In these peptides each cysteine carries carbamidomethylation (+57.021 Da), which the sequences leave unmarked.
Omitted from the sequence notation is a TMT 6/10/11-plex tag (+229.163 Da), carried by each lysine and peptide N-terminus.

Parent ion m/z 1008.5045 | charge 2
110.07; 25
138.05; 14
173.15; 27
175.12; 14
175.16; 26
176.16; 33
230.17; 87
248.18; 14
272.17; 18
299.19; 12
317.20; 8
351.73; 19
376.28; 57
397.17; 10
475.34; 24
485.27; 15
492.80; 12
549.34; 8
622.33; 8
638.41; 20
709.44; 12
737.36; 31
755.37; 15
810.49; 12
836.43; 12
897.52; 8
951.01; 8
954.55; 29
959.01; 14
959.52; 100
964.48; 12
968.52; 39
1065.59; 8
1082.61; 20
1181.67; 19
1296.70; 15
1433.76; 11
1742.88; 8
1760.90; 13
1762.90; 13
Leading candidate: S(+79.97)WHDVQGSTAYVK
Match probability: 99%
Molecular formula: C82[13C]8H137N20[15N]2O28P | Theoretical neutral mass: 2014.9919 Da | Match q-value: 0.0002 | Protein: Tumor protein D54 (Tpd52l2, Q6PCT3) | Protein positions: 96-108 | Neutral mass: 2014.994 Da
Fragment ions: 959.52 (precursor-H3PO4^2), 230.17 (tag ion), 376.28 (y1), 737.36 (b4-H3PO4), 954.55 (y7), 110.07 (imm. H), 475.34 (y2), 1082.61 (y8), 638.41 (y3), 1181.67 (y9), 485.27 (b2-H3PO4), 1296.70 (y10), 810.49 (y5), 709.44 (y4), 836.43 (b5-H3PO4), 964.48 (b6-H3PO4), 1433.76 (y11), 397.17 (b1), 622.33 (b3-H3PO4), 897.52 (y6), 1065.59 (y8-NH3)

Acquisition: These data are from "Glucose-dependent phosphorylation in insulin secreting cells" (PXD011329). Sample: Rattus norvegicus. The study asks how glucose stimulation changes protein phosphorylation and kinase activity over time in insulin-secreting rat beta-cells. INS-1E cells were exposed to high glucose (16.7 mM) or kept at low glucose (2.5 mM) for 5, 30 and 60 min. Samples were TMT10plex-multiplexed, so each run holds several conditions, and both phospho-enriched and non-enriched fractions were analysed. Sample conditions: strain: INS-1E; material: cell lysate; medium: Krebs-Ringer bicarbonate HEPES buffer; extract: TiO2 phosphopeptide-enriched; multiplexed conditions: high glucose 16.7 mM and low glucose 2.5 mM at 5, 30 and 60 min. The proteins underwent trypsin digestion. Instrument used: LTQ Orbitrap Elite.